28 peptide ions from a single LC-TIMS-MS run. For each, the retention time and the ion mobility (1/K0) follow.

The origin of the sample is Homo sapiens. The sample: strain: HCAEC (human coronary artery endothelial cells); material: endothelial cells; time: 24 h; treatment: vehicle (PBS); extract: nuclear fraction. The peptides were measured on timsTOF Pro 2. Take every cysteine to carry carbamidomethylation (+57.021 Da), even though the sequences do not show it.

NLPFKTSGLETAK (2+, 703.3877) RT 21.4 min; 1/K0 = 0.983
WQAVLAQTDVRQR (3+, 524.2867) RT 20.3 min; 1/K0 = 0.837
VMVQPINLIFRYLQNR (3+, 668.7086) RT 51.5 min; 1/K0 = 0.905
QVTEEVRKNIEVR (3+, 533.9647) RT 12.9 min; 1/K0 = 0.824
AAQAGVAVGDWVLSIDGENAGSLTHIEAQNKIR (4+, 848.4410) RT 45.0 min; 1/K0 = 1.064
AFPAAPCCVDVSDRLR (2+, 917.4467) RT 29.0 min; 1/K0 = 1.113
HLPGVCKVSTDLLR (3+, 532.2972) RT 24.1 min; 1/K0 = 0.868
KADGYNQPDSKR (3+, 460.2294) RT 6.9 min; 1/K0 = 0.762
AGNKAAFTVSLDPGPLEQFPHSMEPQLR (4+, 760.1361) RT 43.8 min; 1/K0 = 1.007
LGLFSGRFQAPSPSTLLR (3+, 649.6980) RT 44.4 min; 1/K0 = 0.845
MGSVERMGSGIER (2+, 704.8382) RT 13.3 min; 1/K0 = 0.991
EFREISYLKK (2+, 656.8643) RT 15.8 min; 1/K0 = 0.977
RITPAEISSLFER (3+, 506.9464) RT 37.5 min; 1/K0 = 0.840
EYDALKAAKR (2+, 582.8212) RT 8.9 min; 1/K0 = 0.949
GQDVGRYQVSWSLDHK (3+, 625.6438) RT 22.0 min; 1/K0 = 0.880
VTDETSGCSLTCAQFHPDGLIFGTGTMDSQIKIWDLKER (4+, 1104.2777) RT 46.6 min; 1/K0 = 1.248
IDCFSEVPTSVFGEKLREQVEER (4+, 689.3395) RT 40.0 min; 1/K0 = 0.905
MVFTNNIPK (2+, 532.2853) RT 23.4 min; 1/K0 = 0.858
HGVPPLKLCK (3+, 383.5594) RT 12.1 min; 1/K0 = 0.790
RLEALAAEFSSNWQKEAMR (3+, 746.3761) RT 35.9 min; 1/K0 = 1.006
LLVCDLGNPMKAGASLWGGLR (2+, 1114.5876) RT 47.9 min; 1/K0 = 1.254
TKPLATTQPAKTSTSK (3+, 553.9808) RT 7.6 min; 1/K0 = 0.892
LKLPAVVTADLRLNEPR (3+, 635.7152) RT 37.4 min; 1/K0 = 0.961
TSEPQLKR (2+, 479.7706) RT 7.8 min; 1/K0 = 0.849
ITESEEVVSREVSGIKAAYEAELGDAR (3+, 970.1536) RT 42.7 min; 1/K0 = 1.145
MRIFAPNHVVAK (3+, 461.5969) RT 16.1 min; 1/K0 = 0.775
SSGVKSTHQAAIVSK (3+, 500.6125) RT 7.6 min; 1/K0 = 0.846
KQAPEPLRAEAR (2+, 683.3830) RT 8.1 min; 1/K0 = 0.966